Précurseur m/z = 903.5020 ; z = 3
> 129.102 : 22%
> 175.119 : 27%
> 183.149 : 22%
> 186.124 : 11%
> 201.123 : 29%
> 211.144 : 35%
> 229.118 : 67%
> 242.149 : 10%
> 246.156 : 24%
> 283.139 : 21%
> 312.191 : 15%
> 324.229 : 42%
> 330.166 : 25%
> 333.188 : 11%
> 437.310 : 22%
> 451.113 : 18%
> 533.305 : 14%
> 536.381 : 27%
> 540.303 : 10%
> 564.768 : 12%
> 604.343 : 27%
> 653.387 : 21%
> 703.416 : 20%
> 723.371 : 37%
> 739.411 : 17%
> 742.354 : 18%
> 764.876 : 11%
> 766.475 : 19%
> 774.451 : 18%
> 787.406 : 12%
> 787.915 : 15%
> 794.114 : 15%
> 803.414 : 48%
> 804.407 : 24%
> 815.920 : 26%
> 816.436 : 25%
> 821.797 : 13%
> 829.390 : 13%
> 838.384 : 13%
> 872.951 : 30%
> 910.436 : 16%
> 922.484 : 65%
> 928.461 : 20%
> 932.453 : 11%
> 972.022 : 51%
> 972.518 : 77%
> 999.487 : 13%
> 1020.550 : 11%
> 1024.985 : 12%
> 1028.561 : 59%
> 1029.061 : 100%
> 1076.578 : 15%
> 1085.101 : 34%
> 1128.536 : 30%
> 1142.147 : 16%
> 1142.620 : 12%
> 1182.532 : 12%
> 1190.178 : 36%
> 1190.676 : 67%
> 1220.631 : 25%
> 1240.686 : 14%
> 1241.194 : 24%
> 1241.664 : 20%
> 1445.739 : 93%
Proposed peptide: VETPLLLVVNGKPQGSSSQAVATVASR
Certainty: confident, 99%
Precursor mass error: -1.0 ppm
Share of listed intensity explained: 73%
Cleavages seen: 17 of 26
From protein: Tetratricopeptide repeat protein 5 (TTC5, Q8N0Z6)
Taxon: Homo sapiens
Neutral mass: 2707.484 Da
Residues whose order the peaks leave open: V1-E2, P4-L5, G11-K12, P13-Q14, G15-S16, S17-Q19, T23-V24, A25-S26
Annotation:
175.119	y1
183.149	int(PL-CO)
186.124	int(GK)
201.123	a2
211.144	int(PL)
229.118	b2
242.149	int(AVA)
283.139	int(PQG)
312.191	int(TPL)
324.229	int(PLL)
330.166	b3
333.188	y3
437.310	int(PLLL)
533.305	y5
536.381	int(PLLLV)
540.303	b5
604.343	y6
653.387	b6
703.416	y7
723.371	y15²⁺
766.475	b7
774.451	y8
815.920	y17²⁺
872.951	y18²⁺
922.484	y19²⁺
972.022	y20²⁺
972.518	y10-NH3
1028.561	y21²⁺
1029.061	y21²⁺ M+1
1076.578	y11
1085.101	y22²⁺
1190.178	y24²⁺
1190.676	y24²⁺ M+1
1220.631	y13
1240.686	y25²⁺
1241.194	y25²⁺ M+1
1445.739	y15

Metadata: Material from Homo sapiens was analysed. The digestion used trypsin. The data were collected using HCD fragmentation.